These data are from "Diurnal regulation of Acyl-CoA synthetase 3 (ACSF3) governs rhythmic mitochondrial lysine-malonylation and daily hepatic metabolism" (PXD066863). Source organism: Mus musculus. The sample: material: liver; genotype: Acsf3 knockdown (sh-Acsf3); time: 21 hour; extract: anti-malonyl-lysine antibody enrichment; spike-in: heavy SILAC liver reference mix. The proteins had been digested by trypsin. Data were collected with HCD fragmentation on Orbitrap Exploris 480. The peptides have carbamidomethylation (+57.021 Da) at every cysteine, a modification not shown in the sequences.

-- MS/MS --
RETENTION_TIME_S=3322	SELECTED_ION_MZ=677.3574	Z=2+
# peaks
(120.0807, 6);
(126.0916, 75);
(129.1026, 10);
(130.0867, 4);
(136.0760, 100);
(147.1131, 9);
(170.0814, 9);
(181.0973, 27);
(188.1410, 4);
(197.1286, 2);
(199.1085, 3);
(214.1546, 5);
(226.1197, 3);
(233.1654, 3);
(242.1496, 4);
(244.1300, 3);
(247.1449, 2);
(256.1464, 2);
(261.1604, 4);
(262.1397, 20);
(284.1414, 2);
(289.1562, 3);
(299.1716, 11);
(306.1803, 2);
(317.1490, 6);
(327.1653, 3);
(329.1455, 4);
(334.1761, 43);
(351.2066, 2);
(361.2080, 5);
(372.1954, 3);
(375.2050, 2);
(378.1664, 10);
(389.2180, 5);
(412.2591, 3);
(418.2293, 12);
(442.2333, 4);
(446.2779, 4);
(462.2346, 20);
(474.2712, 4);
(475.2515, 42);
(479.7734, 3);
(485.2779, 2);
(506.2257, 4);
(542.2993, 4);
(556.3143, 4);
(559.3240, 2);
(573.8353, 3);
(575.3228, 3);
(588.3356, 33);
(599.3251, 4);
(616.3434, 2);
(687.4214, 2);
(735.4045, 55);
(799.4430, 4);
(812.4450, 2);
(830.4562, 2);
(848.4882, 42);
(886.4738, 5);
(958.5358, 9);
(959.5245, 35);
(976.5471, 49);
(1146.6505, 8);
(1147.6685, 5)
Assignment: YK(mal)QIFLGGVDK [99%]
Chemical formula: C63H96N14O19 | Error: +1.9 ppm | Share of listed intensity explained: 62% | Backbone bonds with an ion: 9 of 10 | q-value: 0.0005 | Source protein: ADP/ATP translocase 2 (Slc25a5, P51881) | Taxon: Mus musculus | Order taken from the database: Y1-K2
Assigned peaks: Imm-F 120.0807 | y(1)-H2O 129.1026 | y(1)-NH3 130.0867 | Imm-Y 136.0760 | y(1) 147.1131 | QI-CO internal 214.1546 | IF-CO internal 233.1654 | QI internal 242.1496 | y(2)-H2O 244.1300 | IF internal 261.1604 | y(2) 262.1397 | GGVD internal 329.1455 | y(3) 361.2080 | FLGG internal 375.2050 | b(2) 378.1664 | QIF internal 389.2180 | y(4) 418.2293 | y(5) 475.2515 | y(9)-H2O 2+ 479.7734 | b(3) 506.2257 | y(6) 588.3356 | y(7) 735.4045 | y(8) 848.4882 | y(9)-H2O 958.5358 | y(9)-NH3 959.5245 | y(9) 976.5471